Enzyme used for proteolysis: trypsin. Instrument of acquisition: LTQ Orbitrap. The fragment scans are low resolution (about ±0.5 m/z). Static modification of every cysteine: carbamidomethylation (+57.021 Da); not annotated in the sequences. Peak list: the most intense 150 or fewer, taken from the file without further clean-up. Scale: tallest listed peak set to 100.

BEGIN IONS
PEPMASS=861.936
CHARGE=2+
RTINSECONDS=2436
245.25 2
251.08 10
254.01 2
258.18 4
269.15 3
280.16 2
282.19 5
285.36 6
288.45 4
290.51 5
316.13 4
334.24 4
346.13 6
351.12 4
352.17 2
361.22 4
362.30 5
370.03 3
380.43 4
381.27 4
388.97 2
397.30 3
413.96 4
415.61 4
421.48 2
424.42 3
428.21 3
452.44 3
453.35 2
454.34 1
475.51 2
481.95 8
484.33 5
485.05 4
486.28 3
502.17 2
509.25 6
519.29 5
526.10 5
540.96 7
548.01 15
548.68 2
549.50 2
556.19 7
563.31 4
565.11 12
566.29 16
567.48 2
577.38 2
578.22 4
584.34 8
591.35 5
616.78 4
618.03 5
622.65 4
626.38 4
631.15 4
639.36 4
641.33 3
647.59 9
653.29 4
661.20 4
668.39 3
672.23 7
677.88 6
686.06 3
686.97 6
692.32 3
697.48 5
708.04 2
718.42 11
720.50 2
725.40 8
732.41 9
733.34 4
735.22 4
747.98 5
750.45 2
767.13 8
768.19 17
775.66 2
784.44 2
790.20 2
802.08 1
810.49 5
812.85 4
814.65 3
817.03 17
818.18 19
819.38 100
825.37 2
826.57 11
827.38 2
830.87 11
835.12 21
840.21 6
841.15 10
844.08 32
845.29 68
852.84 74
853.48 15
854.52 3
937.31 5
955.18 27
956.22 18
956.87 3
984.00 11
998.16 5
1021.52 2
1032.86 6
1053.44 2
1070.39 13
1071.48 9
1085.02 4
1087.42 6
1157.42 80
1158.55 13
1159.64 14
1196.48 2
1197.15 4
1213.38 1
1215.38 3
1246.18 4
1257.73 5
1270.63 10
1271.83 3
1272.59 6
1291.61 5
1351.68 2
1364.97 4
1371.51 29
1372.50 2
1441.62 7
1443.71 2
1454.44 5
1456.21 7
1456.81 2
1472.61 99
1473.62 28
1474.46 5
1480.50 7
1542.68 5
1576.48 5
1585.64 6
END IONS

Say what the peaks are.
y2 +TR[+6.0201] at 282.19; y4 +QV at 509.25; y6 +SE at 725.40; y7 +T at 826.57; y8 +E at 955.18; y9 +D at 1070.39; y10 +S at 1157.42; y11 +I at 1270.63; y12 +T at 1371.51; y13 +T at 1472.61; y14 +I at 1585.64; b2 +HI at 251.08; b5 +TTI at 566.29; b6 +S at 653.29; b7 +D at 768.19; b13 at 1441.62; b14 +T at 1542.68; y8-H2O at 937.31; b11-H2O at 1196.48; p-H2O^2 at 852.84; b5 isotope at 567.48; y7 isotope at 827.38; y8 isotope at 956.22; y9 isotope at 1071.48; y10 isotope at 1158.55; y12 isotope at 1372.50; y13 isotope at 1473.62

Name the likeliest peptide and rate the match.
HITTISDETSEQVTR[+6.0201], probability 99%

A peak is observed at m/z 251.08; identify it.
Ion b2 is the peak at m/z 251.08: the first 2 residues (HI), charge 1+.

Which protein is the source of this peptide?
GA-binding protein alpha chain (Gabpa, Q00422), residues 151 to 165.

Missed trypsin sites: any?
Missed cleavages: none.